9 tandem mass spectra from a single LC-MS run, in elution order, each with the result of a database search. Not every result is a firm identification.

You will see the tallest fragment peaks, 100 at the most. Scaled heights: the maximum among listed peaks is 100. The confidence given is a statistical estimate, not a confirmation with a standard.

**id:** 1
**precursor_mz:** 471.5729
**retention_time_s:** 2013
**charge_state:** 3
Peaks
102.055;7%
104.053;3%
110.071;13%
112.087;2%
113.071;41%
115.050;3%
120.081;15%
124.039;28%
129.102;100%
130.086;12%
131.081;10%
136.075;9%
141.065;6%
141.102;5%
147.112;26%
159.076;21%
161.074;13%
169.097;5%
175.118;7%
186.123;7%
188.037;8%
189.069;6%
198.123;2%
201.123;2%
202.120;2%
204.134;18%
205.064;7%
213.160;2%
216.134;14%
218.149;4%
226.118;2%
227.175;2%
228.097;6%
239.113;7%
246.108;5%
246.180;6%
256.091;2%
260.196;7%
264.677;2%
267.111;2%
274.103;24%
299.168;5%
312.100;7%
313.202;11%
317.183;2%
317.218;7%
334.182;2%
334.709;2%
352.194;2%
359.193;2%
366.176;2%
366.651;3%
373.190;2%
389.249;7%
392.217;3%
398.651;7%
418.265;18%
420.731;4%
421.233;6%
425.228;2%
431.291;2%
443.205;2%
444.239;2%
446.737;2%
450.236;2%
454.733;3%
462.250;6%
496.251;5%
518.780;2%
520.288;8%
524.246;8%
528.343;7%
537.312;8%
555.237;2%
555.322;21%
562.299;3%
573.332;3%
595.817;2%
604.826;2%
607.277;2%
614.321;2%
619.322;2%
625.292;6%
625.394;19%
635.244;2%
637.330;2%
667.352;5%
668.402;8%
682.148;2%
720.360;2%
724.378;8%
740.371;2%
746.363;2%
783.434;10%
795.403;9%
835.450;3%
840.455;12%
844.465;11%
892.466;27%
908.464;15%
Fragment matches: y1 +K = 147.112, y2 +K[GG] = 389.249, y3 +M = 520.288, y4 +F = 667.352, y4++ = 334.182, y5 +G = 724.378, y7 +PA = 892.466, y7++ = 446.737, y10++ +TSK = 604.826, b2 +GM[Oxidation] = 205.064, y1-H2O = 129.102, y1-NH3 = 130.086, y10-H2O++ = 595.817, b2-CH4SO = 141.065, b11-NH3++ = 625.292, precursor-CH4SO+++ = 450.236, imm. M = 104.053, imm. F = 120.081
Candidates:
* GM[Oxidation]TSKPAGFMK[GG]K - probable
Formula: C60H101N17O18S2 | Monoisotopic mass: 1411.6952 Da | Backbone bonds with an ion: 7 of 11 | Protein match: Small ribosomal subunit protein uS19 (RPS15, Q01855) | Observed mass: 1411.697 Da

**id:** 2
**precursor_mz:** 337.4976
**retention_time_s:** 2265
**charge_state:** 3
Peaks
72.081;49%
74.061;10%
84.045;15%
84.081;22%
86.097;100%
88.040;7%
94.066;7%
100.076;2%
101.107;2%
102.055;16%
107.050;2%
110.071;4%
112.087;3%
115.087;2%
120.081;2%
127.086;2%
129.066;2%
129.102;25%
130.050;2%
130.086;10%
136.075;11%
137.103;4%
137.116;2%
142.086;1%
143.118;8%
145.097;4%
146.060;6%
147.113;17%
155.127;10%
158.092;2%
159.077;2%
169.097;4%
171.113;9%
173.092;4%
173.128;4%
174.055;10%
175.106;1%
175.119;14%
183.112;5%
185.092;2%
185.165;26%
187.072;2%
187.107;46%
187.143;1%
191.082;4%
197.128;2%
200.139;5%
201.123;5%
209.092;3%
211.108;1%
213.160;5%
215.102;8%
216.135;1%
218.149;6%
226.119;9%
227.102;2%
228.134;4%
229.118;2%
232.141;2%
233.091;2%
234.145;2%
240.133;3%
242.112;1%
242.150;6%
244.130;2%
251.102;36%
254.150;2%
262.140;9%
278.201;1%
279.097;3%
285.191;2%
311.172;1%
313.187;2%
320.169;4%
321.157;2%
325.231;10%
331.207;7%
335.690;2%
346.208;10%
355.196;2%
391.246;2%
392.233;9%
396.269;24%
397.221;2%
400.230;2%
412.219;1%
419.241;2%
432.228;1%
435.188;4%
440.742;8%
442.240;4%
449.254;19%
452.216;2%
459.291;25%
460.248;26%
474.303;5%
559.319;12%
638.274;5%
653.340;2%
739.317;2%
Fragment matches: y1 +K = 147.113, y1++ = 74.061, y2 +D = 262.140, y3 +W[Trp->Kynurenin] = 452.216, y5 +GE = 638.274, y6 +T = 739.317, b2 +VA = 171.113, y1-H2O = 129.102, y1-NH3 = 130.086, y2-H2O = 244.130, y3-NH3 = 435.188, b3-H2O = 254.150, b4-H2O = 355.196, b5-H2O = 412.219, a2 = 143.118, imm. V = 72.081, imm. E-H2O = 84.045, imm. K-NH3 = 84.081, imm. D = 88.040, imm. K = 101.107, imm. E = 102.055
Candidates:
* VATTGEW[Trp->Kynurenin]DK - favoured
Observed mass: 1009.471 Da

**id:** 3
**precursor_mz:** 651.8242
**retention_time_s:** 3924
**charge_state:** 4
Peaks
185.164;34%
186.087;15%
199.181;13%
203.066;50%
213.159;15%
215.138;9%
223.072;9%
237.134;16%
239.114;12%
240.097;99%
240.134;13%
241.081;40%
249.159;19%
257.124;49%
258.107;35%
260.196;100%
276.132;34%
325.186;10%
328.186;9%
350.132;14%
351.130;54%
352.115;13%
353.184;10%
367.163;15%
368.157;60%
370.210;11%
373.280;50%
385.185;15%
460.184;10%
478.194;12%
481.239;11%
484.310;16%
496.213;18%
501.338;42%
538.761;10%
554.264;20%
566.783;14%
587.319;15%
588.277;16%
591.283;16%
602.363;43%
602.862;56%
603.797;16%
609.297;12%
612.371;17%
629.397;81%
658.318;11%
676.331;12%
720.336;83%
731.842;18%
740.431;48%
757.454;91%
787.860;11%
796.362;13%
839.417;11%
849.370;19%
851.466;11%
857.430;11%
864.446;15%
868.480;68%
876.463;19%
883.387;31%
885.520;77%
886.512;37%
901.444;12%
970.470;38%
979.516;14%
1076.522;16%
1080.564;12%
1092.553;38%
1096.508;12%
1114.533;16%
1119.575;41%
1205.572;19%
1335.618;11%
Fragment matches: y2 +IK = 260.196, y3 +I = 373.280, y4 +Q = 501.338, y5 +Q = 629.397, y6 +Q = 757.454, y7 +Q = 885.520, b2 +SD = 203.066, b3 +F = 350.132, b4 +Q = 478.194, b6 +K[Glutaryl]E = 849.370, b8 +KV = 1076.522, b8++ = 538.761, b9 +E = 1205.572, b11++ +EQ = 731.842, b12++ +E = 796.362, y4-NH3 = 484.310, y5-NH3 = 612.371, y6-NH3 = 740.431, y7-NH3 = 868.480, y17-NH3++ = 1119.575, b4-H2O = 460.184, int. QQI = 370.210, int. QQQ = 385.185
Candidates:
* SDFQK[Glutaryl]EKVEEQEQQQQQIIK - favoured
* SDFQKEK[Glutaryl]VEEQEQQQQQIIK - outside chance
Protein match: Small ribosomal subunit protein uS10 (RPS20, P38701) | Observed mass: 2603.268 Da

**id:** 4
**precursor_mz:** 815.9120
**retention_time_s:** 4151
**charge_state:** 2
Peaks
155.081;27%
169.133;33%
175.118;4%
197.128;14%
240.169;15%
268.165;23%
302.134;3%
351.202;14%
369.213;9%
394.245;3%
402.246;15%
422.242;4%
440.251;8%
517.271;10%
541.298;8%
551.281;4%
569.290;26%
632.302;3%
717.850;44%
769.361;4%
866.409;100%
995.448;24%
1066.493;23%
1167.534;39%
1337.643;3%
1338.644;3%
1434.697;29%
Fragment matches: y1 +R = 175.118, y3 +NL = 402.246, y4 +D = 517.271, y5 +D = 632.302, y6 +H = 769.361, y7 +P = 866.409, y8 +E = 995.448, y9 +A = 1066.493, y10 +T = 1167.534, y12 +GI = 1337.643, y13 +P = 1434.697, y13++ = 717.850, b2 +PV = 197.128, b4 +PG = 351.202, a2 = 169.133, int. PG = 155.081, int. PGI = 268.165, int. TAE = 302.134, int. PGIT = 369.213, int. PGITA = 440.251, int. PGITAE = 569.290, y12 iso1 = 1338.644
Candidates:
* PVPGITAEPHDDNLR - secure
Formula: C70H111N21O24 | Monoisotopic mass: 1629.8111 Da | Backbone bonds with an ion: 12 of 14 | Protein match: Ubiquitin-conjugating enzyme E2 13 (UBC13, P52490) | Observed mass: 1629.809 Da

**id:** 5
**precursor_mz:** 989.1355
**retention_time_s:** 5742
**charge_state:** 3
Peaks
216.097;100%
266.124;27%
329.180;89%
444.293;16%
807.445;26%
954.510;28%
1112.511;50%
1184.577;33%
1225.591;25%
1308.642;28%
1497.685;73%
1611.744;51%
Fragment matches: y4 = 444.293, y7 +PHE = 807.445, y8 +F = 954.510, y10 +DD = 1184.577, y13 +PTD = 1497.685, b2 +HQ = 266.124, b9 = 1112.511, b10 +I = 1225.591, int. NT = 216.097, int. TNI = 329.180
Candidates:
* HQEFQNTNIIKN[Deamidated]PTDDDFPHEAVVR - uncertain
* HQEFQNTNIIKNPTDDDFPHEAVVR via the M+1 peak - outside chance
Protein match: Golgi apparatus membrane protein TVP18 (TVP18, Q04767) | Observed mass: 2964.385 Da

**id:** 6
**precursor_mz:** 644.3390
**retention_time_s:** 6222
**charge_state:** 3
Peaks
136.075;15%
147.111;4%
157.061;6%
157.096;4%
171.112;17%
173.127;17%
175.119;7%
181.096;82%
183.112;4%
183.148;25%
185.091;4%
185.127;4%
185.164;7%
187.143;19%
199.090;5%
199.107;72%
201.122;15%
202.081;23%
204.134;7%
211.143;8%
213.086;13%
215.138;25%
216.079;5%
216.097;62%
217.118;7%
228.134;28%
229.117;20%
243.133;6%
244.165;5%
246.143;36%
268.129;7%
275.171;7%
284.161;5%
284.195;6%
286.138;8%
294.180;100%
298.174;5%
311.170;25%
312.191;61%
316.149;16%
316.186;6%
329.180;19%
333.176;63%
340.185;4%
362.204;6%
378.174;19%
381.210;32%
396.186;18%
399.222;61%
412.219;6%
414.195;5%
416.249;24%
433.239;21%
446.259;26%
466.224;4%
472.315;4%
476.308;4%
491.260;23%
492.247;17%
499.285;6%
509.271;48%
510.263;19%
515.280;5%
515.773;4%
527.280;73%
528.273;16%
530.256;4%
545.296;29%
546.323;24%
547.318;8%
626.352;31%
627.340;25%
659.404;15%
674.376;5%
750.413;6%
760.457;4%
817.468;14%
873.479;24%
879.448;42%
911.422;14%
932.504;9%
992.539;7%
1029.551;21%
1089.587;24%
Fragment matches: y1 +K = 147.111, y2 +G = 204.134, y3 +A = 275.171, y4 +S = 362.204, y5 +A = 433.239, y6 +I = 546.323, y7 +L = 659.404, y8 +T = 760.457, y9 +G = 817.468, y10 +D = 932.504, y11 +P = 1029.551, y11++ = 515.280, b2 +SN = 202.081, b5 +INT = 530.256
Candidates:
* SNINTLTASPDGTLIASAGK - probable
Formula: C81H139N23O31 | Monoisotopic mass: 1930.0007 Da | Backbone bonds with an ion: 13 of 19 | Protein match: Small ribosomal subunit protein RACK1 (ASC1, P38011) | Observed mass: 1929.995 Da

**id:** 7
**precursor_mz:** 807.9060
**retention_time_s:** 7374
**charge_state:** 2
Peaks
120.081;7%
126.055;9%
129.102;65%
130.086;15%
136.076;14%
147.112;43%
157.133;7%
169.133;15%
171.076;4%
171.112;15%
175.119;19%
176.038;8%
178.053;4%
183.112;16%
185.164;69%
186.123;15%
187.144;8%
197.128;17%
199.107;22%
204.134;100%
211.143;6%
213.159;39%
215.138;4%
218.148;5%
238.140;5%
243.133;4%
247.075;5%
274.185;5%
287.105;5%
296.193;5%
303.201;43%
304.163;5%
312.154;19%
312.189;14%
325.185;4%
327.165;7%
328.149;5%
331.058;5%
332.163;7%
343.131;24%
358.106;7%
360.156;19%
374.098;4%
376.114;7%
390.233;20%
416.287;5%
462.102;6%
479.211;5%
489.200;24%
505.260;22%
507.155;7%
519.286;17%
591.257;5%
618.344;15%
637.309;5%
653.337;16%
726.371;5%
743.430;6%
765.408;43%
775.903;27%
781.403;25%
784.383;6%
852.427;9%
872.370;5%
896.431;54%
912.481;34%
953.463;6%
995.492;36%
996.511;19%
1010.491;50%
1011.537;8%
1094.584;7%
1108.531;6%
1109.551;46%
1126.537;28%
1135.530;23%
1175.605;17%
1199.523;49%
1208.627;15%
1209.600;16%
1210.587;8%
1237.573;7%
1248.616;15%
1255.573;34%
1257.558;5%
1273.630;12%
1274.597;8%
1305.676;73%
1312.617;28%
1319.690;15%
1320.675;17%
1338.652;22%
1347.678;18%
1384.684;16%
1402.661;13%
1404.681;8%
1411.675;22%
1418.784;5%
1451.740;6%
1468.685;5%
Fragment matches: y1 +K = 147.112, y2 +G = 204.134, y3 +V = 303.201, y4 +I = 416.287, y7 +PTE[Cation:Na] = 765.408, y8 +F = 912.481, y9 +V = 1011.537, y11++ +DM[Oxidation] = 637.309, y12 +E = 1402.661, b2 +VL = 213.159, b10 = 1199.523, b11 +I = 1312.617, b12 +V = 1411.675, b13 +G = 1468.685, y1-H2O = 129.102, y1-NH3 = 130.086, y2-H2O = 186.123, y10-CH4SO = 1094.584, y12-CH4SO = 1338.652, y13-CH4SO = 1451.740, b10-CH4SO = 1135.530, b11-CH4SO = 1248.616, b12-CH4SO = 1347.678, a2 = 185.164, precursor-CH4SO++ = 775.903, imm. F = 120.081
Candidates:
* VLEDM[Oxidation]VFPTEIVGK plus a sodium ion in place of a proton (+21.982 Da), site not determined - probable
Protein match: Small ribosomal subunit protein eS7B (RPS7B, P48164) | Observed mass: 1613.797 Da

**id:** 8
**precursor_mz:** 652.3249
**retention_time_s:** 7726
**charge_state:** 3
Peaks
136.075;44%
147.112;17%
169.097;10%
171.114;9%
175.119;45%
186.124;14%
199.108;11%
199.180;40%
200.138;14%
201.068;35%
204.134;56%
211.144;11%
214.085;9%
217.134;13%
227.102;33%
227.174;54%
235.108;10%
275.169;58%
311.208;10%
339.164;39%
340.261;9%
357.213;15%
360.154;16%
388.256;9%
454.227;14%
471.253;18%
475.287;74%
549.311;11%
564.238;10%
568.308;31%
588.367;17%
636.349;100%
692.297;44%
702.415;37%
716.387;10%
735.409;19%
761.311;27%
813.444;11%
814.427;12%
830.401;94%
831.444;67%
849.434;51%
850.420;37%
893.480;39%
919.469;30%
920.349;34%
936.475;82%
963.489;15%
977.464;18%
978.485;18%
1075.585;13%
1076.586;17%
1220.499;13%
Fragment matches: y1 +K = 147.112, y2 +G = 204.134, y3 +A = 275.169, y4 +L = 388.256, y5 +S = 475.287, y6 +I = 588.367, y7 +N = 702.415, y8 +E = 831.444, y9 +M[Oxidation] = 978.485, b3 +KVE = 357.213, b4 +N = 471.253, b5 +P = 568.308, b7 +FD = 830.401, b8 +F = 977.464, y2-H2O = 186.124, y8-H2O = 813.444, y8-NH3 = 814.427, b2-NH3 = 211.144, b4-NH3 = 454.227, int. PFD = 360.154
Candidates:
* KVENPFDFM[Oxidation]ENISLAGK - secure
Formula: C87H135N21O28S | Monoisotopic mass: 1953.9506 Da | Backbone bonds with an ion: 13 of 16 | Protein match: Ribonucleoside-diphosphate reductase small chain 1 (RNR2, P09938) | Observed mass: 1953.953 Da

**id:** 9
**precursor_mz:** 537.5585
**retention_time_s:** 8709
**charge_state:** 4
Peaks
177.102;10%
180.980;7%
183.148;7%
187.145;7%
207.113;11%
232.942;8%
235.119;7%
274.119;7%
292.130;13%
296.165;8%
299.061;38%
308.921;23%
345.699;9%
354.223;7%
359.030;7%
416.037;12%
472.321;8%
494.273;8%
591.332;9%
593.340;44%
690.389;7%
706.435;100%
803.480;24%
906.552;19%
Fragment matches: y4 = 472.321, y6 +PH = 706.435, y8 +SL = 906.552, y11++ +AGF = 591.332, b5 = 494.273, b6 +V = 593.340, b7 +P = 690.389, b7++ = 345.699, b8 +I = 803.480, int. PH = 235.119, int. YAG = 292.130
Candidates:
* GVTHVVPIYAGFSLPHAILR - probable
Formula: C102H159N27O24 | Monoisotopic mass: 2146.2051 Da | Backbone bonds with an ion: 8 of 19 | Protein match: Actin (ACT1, P60010) | Observed mass: 2146.205 Da

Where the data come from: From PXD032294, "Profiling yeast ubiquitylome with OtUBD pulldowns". The biological material was derived from Saccharomyces cerevisiae. Conditions of this sample: material: whole cell lysate, affinity pulldown eluate; medium: YPD; time: mid-exponential phase. The sample was digested using trypsin. The spectra were recorded on Q Exactive.